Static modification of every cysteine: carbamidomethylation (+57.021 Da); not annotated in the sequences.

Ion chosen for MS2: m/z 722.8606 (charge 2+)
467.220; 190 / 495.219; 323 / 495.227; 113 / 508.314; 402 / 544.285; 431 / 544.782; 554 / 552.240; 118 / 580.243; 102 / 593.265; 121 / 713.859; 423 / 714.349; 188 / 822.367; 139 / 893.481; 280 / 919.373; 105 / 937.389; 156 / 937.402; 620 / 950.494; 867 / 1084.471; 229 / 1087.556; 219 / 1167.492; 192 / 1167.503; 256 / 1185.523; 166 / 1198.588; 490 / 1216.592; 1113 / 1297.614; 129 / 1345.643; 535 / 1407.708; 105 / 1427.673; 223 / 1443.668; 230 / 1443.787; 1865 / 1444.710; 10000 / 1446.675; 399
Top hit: VEEHGGNVDFTLK
ID confidence: almost certain
Mods: none
Monoisotopic mass: 1443.6994 Da
Precursor mass error: +5.0 ppm
Protein's organism: Chryseobacterium nematophagum
Observed mass: 1443.707 Da
Order not shown by the fragments: G6-V8, L12-K13
What each peak is:
prec 1444.710
y11 1216.592
y9 950.494
b9 937.402
y10²⁺ isotope 544.782
y12 1345.643
y11-H2O 1198.588
y10²⁺ 544.285
prec-H2O²⁺ 713.859
y4 508.314
b4 495.219
y8 893.481
b11-H2O 1167.503
b10 1084.471
y10 1087.556
prec-NH3²⁺ 714.349
b11 1185.523
b8 822.367
b11²⁺ 593.265
b5 552.240
b9-H2O 919.373

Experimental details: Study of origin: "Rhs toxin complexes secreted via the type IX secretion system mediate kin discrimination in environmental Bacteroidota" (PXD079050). Source species: Chryseobacterium nematophagum. Proteolysis: trypsin. The mass spectrometer was timsTOF HT.